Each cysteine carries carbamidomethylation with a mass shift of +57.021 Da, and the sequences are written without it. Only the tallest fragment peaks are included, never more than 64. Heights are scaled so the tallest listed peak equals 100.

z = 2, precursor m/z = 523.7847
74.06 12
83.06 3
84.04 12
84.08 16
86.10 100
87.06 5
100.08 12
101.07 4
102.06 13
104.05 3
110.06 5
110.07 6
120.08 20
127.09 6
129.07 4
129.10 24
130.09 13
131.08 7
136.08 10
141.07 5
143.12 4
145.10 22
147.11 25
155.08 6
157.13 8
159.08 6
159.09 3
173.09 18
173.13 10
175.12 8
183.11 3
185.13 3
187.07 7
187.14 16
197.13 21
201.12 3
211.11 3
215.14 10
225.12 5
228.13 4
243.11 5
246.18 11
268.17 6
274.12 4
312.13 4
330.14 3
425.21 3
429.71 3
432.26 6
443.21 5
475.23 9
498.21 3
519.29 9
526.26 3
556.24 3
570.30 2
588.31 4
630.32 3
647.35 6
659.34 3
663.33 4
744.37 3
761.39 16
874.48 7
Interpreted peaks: [(147.11, "y1+ +K"), (246.18, "y2+ +V"), (432.26, "y3+ +W"), (519.29, "y4+ +S"), (647.35, "y5+ +Q"), (761.39, "y6+ +N"), (874.48, "y7+ +L"), (173.09, "b2+ +AT"), (129.10, "y1-H2O+"), (130.09, "y1-NH3+"), (630.32, "y5-NH3+"), (744.37, "y6-NH3+"), (155.08, "b2-H2O+"), (268.17, "b3-H2O+"), (145.10, "a2+"), (187.14, "TL-CO internal"), (197.13, "TL-H2O internal"), (215.14, "TL internal"), (228.13, "LN internal"), (243.11, "NQ internal"), (274.12, "SW internal"), (312.13, "NQS-H2O internal"), (330.14, "NQS internal"), (74.06, "immonium T"), (84.04, "immonium Q-NH3"), (84.08, "immonium K-NH3"), (86.10, "immonium L/I"), (87.06, "immonium N"), (101.07, "immonium Q"), (159.09, "immonium W")]
Proposed sequence: ATLNQSWVK (near certain)
Calculated mass: 1045.5556 Da
Cleavages seen: 7 of 8
From protein: Sulfurtransferase (A0A8C4DVB8)
Residues: 183-191
Protein's organism: Dicentrarchus labrax
Neutral mass: 1045.555 Da
Order not shown by the fragments: A1-T2

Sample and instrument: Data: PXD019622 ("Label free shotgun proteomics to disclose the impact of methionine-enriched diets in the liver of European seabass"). The sample was prepared from Dicentrarchus labrax. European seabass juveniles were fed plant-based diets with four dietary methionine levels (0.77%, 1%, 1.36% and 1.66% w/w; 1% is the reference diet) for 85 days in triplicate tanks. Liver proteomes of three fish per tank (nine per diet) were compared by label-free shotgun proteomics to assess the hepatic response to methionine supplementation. Sample details: material: liver; time: 85 days of feeding. The proteins had been digested by trypsin. Acquisition was done on Q Exactive.